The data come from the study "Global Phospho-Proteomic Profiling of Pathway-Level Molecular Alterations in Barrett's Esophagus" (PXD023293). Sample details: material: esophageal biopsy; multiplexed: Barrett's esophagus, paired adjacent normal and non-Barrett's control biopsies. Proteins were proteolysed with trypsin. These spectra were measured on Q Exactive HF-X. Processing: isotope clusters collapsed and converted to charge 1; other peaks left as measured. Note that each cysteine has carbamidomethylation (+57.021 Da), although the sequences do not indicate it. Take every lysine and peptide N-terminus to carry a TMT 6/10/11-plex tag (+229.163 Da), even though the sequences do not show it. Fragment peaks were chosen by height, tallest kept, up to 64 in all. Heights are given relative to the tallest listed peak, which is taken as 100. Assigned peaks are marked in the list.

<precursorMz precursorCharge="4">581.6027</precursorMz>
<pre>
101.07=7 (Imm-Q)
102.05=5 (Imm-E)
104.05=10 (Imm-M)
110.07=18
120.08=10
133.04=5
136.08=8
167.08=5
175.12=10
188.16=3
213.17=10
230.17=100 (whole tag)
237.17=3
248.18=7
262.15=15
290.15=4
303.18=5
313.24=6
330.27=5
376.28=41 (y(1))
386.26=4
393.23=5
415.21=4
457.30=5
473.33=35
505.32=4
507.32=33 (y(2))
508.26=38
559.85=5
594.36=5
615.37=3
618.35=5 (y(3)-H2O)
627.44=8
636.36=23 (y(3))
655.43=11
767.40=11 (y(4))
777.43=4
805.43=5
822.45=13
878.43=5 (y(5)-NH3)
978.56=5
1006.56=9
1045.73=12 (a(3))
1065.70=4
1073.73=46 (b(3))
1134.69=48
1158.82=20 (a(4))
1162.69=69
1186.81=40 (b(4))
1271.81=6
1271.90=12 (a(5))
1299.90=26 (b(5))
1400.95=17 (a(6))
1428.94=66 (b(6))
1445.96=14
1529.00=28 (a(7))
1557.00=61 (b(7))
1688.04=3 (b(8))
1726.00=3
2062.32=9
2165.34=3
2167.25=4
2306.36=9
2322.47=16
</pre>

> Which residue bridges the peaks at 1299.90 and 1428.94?
The gap comes to 129.04. The residue that fits is glutamate (E), residue mass 129.04.

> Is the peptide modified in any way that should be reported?
No, none.

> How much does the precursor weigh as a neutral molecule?
Using (m/z − 1.00728) × 4, the mass is 2322.382 Da.

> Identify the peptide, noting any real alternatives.
KKEIIEQMEMK
Match confidence: 0.99
Close rivals: none in contention

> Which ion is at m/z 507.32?
The peak at m/z 507.32 comes from y(2), that is, the last 2 residues (MK), charge 1+.